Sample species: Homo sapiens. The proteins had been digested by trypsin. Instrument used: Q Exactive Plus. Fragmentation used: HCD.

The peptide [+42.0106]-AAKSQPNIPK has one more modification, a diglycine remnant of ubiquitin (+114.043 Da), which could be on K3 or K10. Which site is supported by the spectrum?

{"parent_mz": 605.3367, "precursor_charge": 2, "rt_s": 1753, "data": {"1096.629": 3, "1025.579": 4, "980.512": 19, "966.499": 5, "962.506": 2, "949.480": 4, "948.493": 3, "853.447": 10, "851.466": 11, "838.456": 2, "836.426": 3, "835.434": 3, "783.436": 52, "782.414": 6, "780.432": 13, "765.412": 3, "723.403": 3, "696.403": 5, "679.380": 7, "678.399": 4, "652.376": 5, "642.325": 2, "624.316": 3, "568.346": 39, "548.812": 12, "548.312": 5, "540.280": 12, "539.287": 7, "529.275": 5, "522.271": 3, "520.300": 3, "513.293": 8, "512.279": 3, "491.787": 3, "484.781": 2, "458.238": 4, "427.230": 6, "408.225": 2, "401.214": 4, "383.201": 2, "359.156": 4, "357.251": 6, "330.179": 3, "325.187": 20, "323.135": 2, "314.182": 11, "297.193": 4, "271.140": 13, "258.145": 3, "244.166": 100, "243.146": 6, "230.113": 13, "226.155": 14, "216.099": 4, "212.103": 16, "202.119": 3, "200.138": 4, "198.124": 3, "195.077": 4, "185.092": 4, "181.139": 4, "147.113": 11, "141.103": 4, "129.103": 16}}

Judged by y2 at 244.166, y5 at 568.346 and y7 at 783.436, the fit is to K3 and not to K10. The location is K3: [+42.0106]-AAK[+114.0429]SQPNIPK.

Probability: 99%
Annotation:
y1-H2O: 129.103
y1: 147.113
b2: 185.092
internal PN: 212.103
internal SQ: 216.099
y2-H2O: 226.155
y2: 244.166
internal AK[+114.0429]: 314.182
internal PNI: 325.187
internal K[+114.0429]S: 330.179
y3: 357.251
internal AK[+114.0429]S-H2O: 383.201
internal AK[+114.0429]S: 401.214
b3: 427.230
internal K[+114.0429]SQ: 458.238
y8^2: 513.293
internal AK[+114.0429]SQ: 529.275
y9^2: 548.812
y5: 568.346
b5-H2O: 624.316
b5: 642.325
y6-NH3: 679.380
y6: 696.403
y7: 783.436
b8-H2O: 948.493
b8-NH3: 949.480
b8: 966.499
y8: 1025.579
y9: 1096.629